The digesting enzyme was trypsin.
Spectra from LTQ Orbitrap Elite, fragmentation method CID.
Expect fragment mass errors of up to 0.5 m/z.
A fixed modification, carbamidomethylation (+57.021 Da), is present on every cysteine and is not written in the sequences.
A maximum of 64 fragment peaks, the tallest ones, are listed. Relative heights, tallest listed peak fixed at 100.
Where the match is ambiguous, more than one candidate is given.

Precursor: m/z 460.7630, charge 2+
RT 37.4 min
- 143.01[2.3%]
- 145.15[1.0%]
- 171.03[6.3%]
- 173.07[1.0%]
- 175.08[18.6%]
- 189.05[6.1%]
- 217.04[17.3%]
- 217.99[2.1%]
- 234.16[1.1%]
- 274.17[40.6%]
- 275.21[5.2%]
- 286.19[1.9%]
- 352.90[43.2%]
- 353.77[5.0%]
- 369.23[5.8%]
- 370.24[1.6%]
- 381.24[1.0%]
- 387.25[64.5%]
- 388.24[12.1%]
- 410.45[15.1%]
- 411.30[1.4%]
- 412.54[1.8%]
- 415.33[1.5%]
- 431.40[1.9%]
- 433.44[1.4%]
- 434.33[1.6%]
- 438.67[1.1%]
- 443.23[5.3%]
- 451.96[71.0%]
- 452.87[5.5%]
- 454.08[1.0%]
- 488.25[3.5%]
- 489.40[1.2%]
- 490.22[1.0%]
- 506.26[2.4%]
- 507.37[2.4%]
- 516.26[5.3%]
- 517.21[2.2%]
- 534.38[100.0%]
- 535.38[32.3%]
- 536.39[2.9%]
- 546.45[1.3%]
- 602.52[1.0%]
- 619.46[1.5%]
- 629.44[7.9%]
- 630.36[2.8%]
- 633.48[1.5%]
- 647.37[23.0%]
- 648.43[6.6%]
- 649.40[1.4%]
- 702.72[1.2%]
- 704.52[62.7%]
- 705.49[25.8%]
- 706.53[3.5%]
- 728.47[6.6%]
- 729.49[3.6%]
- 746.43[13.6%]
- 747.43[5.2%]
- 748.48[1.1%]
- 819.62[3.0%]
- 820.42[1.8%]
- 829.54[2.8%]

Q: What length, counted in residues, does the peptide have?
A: Residues: 7.

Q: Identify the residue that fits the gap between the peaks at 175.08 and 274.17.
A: The difference is 99.09, which corresponds to valine (V), residue mass 99.07.

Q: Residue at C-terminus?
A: R (arginine).

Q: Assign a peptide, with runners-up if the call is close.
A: TDK(+42.01)FIVR
Confidence: confident
Competing matches: none found

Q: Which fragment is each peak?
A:
y1 +R 175.08
y2 +V 274.17
y4 +FI 534.38
y5 +K(+42.01) 704.52
y5++ 352.90
y6 +D 819.62
y6++ 410.45
b2 +TD 217.04
b5 +K(+42.01)FI 647.37
b6 +V 746.43
b3-H2O 369.23
b4-H2O 516.26
b5-H2O 629.44
b6-H2O 728.47
a2 189.05
a4 506.26
y3 or b3 387.25
p-H2O++ 451.96
y4 iso1 535.38
b5 iso1 648.43
y5 iso1 705.49
b6 iso1 747.43
y6 iso1 820.42